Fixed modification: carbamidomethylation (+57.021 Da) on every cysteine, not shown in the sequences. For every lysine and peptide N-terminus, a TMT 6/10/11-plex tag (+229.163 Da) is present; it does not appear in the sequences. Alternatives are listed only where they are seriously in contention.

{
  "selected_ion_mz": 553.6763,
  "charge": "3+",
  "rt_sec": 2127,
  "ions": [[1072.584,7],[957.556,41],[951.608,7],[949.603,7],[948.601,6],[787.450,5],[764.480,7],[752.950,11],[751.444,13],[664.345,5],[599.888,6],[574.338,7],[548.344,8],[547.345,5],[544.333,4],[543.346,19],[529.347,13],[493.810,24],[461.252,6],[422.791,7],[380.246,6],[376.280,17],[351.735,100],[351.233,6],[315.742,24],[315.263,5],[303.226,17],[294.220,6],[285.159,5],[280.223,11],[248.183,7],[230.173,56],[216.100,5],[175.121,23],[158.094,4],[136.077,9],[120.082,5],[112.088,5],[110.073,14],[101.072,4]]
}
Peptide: KN[+0.9840]GINVIASQR (confident)
Mods: deamidation on N2 | Precursor mass error: +11.4 ppm | Intensity explained: 61% | Neutral mass: 1658.007 Da
Peak labels: imm(Q) (101.07), imm(R-NH3) (112.09), y1-NH3 (158.09), y1 (175.12), internal SQ (216.10), tag ion (230.17), internal GIN (285.16), b1++ (294.22), b2++ (351.74), b3++ (380.25), y4 (461.25), b5++ (493.81), b6++ (543.35), y5 (574.34), b7++ (599.89), y7 (787.45), y9 (957.56), y10 (1072.58)

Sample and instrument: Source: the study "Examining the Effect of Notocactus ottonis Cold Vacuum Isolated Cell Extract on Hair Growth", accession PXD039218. Sample details: organism: Mus musculus; material: skin; treatment: vehicle (propylene glycol, ethanol, water); time: 1 week; fraction: 4. The digesting enzyme was trypsin. Measured on Q Exactive (HCD).